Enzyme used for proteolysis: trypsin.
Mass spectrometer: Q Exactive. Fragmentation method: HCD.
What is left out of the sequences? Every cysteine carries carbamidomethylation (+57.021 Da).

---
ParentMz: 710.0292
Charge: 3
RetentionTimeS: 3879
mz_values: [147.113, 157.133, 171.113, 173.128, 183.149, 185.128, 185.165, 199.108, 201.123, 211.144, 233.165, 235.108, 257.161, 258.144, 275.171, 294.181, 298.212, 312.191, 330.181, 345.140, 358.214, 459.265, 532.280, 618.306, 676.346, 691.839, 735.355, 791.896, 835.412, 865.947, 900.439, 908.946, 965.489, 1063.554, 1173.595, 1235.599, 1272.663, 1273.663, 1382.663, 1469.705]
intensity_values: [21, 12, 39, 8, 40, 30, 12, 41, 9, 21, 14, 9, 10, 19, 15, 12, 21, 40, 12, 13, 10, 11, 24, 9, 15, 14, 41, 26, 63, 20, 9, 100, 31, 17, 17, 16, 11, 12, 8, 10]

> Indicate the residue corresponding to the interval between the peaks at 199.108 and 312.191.
Delta = 113.083; match: leucine or isoleucine (L/I) (residue mass 113.084).

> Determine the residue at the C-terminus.
Residue: lysine (K).

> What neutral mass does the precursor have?
Computed: 2127.066 Da. Method: (m/z − 1.00728) × 3.

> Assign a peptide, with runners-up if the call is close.
TPIFSLSFGDGADREFLQK
ID confidence: very strong

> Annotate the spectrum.
y1 (147.113), a2 (171.113), int. SL-CO (173.128), int. PI-CO (183.149), b2 (199.108), int. SL (201.123), int. PI (211.144), int. FS (235.108), y2-H2O (257.161), y2-NH3 (258.144), y2 (275.171), b3-H2O (294.181), b3 (312.191), int. PIF (358.214), b4 (459.265), y9++ (532.280), y11++ (618.306), y18+++ (676.346), y12++ (691.839), y13++ (735.355), y14++ (791.896), y15++ (835.412), y16-NH3++ (900.439), y16++ (908.946), y17++ (965.489), y9 (1063.554), y11 (1235.599), y12 (1382.663), y13 (1469.705)